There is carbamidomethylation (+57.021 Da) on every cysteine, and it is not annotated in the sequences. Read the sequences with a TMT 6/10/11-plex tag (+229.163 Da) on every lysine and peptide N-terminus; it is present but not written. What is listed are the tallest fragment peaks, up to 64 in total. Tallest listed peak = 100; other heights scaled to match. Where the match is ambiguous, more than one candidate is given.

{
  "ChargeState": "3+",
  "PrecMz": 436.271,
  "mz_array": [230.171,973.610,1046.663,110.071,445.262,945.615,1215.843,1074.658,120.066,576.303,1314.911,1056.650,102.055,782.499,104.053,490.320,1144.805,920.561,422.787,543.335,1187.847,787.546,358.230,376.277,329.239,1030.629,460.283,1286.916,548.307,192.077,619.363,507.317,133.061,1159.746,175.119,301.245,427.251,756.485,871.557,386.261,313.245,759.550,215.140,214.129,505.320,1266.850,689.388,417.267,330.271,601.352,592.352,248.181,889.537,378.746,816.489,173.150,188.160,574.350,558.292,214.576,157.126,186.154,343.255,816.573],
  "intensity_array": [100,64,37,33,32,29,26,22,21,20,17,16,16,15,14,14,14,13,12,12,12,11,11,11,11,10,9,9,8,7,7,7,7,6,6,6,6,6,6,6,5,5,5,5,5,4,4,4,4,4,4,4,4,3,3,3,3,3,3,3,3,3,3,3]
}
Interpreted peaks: y1 +T (120.07), b1 +V (329.24), b3 +TK (787.55), b4++ +G (422.79), b5 +E (973.61), b6 +T (1074.66), y1-H2O (102.06), y2-H2O (215.14), b6-H2O (1056.65), a1 (301.25), a3 (759.55), a5 (945.62), a6 (1046.66), whole tag (230.17)
Top candidate: VTKGETLT (confidence 99%)
Modifications: only the fixed ones
Molecular formula: C52[13C]8H105N11[15N]2O18
Share of listed intensity explained: 46%
Cleavages seen: 6 of 7
Protein's organism: Homo sapiens
Precursor neutral mass: 1305.791 Da
Order taken from the database: T2-K3

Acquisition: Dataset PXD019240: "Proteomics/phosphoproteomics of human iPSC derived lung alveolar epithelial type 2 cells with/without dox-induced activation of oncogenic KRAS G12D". Taxon: Homo sapiens. The sample: strain: iPSC line with NKX2-1 GFP and SFTPC tdTomato reporters; material: iPSC-derived alveolar epithelial type 2 cells; genotype: doxycycline-inducible KRAS G12D in AAVS1; extract: whole proteome; tmt mix: doxycycline vs vehicle. The enzyme used for digestion was trypsin. MS used: Q Exactive HF-X. Multiply charged fragments may be listed at their singly charged m/z, since the data were charge-deconvoluted.